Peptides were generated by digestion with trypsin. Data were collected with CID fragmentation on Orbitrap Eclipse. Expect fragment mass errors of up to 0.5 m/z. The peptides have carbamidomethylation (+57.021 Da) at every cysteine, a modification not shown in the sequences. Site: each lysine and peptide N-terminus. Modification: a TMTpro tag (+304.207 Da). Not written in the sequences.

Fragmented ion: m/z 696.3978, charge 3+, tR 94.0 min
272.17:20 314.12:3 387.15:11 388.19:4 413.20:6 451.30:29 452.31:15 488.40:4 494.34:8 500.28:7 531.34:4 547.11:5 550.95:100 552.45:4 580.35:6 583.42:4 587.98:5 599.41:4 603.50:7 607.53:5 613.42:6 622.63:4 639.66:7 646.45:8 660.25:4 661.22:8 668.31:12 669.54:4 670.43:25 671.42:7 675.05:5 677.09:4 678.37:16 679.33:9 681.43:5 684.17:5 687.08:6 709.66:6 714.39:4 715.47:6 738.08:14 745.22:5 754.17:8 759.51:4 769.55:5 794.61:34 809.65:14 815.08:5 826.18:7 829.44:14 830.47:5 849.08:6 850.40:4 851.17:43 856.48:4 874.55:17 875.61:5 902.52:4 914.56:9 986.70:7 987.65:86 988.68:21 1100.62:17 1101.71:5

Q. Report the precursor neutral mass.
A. By the relation M = (m/z − 1.00728) × 3, M is 2086.172 Da.

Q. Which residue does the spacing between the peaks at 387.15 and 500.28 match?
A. The separation is 113.13, consistent with leucine or isoleucine (L/I) at residue mass 113.08.

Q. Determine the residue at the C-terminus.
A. The residue is arginine (R).

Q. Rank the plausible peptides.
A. ILDIDIPM[+15.9949]SVGIIDPR
Certainty: firm, 99%

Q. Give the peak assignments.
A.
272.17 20 y2
314.12 3 n/a
387.15 11 y3
388.19 4 y3 isotope
413.20 6 n/a
451.30 29 n/a
452.31 15 n/a
488.40 4 n/a
494.34 8 n/a
500.28 7 y4
531.34 4 b2
547.11 5 n/a
550.95 100 y10^2+
552.45 4 n/a
580.35 6 n/a
583.42 4 n/a
587.98 5 n/a
599.41 4 n/a
603.50 7 n/a
607.53 5 n/a
613.42 6 y5
622.63 4 n/a
639.66 7 n/a
646.45 8 b3
660.25 4 n/a
661.22 8 n/a
668.31 12 n/a
669.54 4 n/a
670.43 25 y6
671.42 7 y6 isotope
675.05 5 n/a
677.09 4 n/a
678.37 16 n/a
679.33 9 n/a
681.43 5 n/a
684.17 5 n/a
687.08 6 n/a
709.66 6 n/a
714.39 4 n/a
715.47 6 n/a
738.08 14 b11^2+
745.22 5 n/a
754.17 8 n/a
759.51 4 b4
769.55 5 y7
794.61 34 b12^2+
809.65 14 n/a
815.08 5 n/a
826.18 7 n/a
829.44 14 n/a
830.47 5 n/a
849.08 6 n/a
850.40 4 n/a
851.17 43 b13^2+
856.48 4 y8
874.55 17 b5
875.61 5 b5 isotope
902.52 4 n/a
914.56 9 n/a
986.70 7 n/a
987.65 86 b6
988.68 21 b6 isotope
1100.62 17 y10
1101.71 5 y10 isotope